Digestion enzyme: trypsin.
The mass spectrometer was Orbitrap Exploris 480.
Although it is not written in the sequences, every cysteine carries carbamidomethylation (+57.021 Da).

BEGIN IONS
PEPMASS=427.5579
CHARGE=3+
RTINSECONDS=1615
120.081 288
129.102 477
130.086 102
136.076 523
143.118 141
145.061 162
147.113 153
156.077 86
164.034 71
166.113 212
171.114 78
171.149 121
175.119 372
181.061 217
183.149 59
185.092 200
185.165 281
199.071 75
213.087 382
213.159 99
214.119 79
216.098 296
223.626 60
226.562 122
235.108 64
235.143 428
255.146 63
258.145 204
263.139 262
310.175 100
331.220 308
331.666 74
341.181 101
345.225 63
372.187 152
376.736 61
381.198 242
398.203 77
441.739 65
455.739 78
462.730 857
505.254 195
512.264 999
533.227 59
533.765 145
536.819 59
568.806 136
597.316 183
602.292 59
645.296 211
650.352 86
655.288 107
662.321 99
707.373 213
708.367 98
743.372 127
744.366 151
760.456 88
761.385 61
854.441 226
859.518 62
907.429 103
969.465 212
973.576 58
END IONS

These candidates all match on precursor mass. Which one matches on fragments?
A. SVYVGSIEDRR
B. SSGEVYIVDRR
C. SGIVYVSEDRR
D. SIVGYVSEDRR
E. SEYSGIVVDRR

(C)
Matched ions (b and y): 5 for A, 5 for B, 14 for C, 10 for D and 5 for E.

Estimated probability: 99%
Ion assignments: 175.119 [y1], 331.220 [y2], 166.113 [y2 2+], 223.626 [y3 2+], 662.321 [y5], 331.666 [y5 2+], 761.385 [y6], 381.198 [y6 2+], 462.730 [y7 2+], 512.264 [y8 2+], 568.806 [y9 2+], 597.316 [y10 2+], 145.061 [b2], 258.145 [b3], 645.296 [y5-NH3], 743.372 [y6-H2O], 744.366 [y6-NH3], 907.429 [y7-NH3], 143.118 [internal GI-CO], 171.114 [internal GI], 185.165 [internal IV-CO], 213.159 [internal IV], 235.143 [internal VY-CO], 263.139 [internal VY], 136.076 [immonium Y]
Probably co-isolated: SQPDFGPDKYK (3+, m/z 427.87): 147.113 [y1], 216.098 [b2], 310.175 [y2], 650.352 [y5], 707.373 [y6], 854.441 [y7], 969.465 [y8]